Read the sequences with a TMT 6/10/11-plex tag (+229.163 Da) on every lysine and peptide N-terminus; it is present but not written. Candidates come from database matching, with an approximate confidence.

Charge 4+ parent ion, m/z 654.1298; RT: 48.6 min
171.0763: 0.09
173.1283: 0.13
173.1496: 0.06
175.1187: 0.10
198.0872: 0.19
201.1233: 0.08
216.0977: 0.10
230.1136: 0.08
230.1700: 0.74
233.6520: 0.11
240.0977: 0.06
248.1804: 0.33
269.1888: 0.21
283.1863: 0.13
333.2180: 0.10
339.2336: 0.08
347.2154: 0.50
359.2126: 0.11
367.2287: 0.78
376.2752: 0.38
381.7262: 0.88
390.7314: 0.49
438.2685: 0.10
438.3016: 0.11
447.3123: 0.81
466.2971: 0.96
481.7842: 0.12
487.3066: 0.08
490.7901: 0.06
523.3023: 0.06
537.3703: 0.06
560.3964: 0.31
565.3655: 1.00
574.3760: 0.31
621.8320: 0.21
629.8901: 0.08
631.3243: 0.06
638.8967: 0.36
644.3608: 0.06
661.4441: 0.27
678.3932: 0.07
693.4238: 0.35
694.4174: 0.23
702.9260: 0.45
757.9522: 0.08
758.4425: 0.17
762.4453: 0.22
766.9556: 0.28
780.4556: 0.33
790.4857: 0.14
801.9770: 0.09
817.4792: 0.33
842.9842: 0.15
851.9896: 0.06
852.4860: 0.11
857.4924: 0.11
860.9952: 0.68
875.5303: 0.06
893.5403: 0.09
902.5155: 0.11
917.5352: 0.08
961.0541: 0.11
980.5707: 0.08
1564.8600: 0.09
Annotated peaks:
376.2752,y1
447.3123,y2
560.3964,y3
661.4441,y4
790.4857,y5
574.3760,y6++
638.8967,y7++
702.9260,y8++
766.9556,y9++
817.4792,y10++
860.9952,y11++
917.5352,y12++
961.0541,y13++
367.2287,b1
466.2971,b2
233.6520,b2++
565.3655,b3
283.1863,b3++
693.4238,b4
347.2154,b4++
780.4556,b5
390.7314,b5++
893.5403,b6
980.5707,b7
490.7901,b7++
629.8901,y7-H2O++
694.4174,y8-NH3++
757.9522,y9-H2O++
758.4425,y9-NH3++
851.9896,y11-H2O++
852.4860,y11-NH3++
762.4453,b5-H2O
381.7262,b5-H2O++
875.5303,b6-H2O
438.2685,b6-H2O++
481.7842,b7-H2O++
339.2336,a1
438.3016,a2
537.3703,a3
173.1283,int(SL-CO)
198.0872,int(QS-H2O)
201.1233,int(SL)
216.0977,int(QS)
230.1136,int(TQ)
487.3066,int(EK)
230.1700,intact tag
Sequence: HVVQSLSTQQEKETIAK
Confidence: 99%
Not ruled out: nothing close
PTMs: only the fixed ones
Monoisotopic mass: 2612.5106 Da
Precursor error: -7.8 ppm
Backbone bonds with an ion: 16 of 16
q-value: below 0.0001
Protein's organism: Equus caballus
Observed mass: 2612.490 Da

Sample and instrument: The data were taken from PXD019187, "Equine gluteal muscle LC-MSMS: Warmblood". The sample under study is from Equus caballus. Conditions of this sample: strain: Warmblood; material: gluteus medius muscle; mixed groups: myofibrillar myopathy and control horses in one TMT10 set; extract: RIPA buffer protein extract, tryptic peptides. Protein cleavage by trypsin. Source instrument: Q Exactive HF.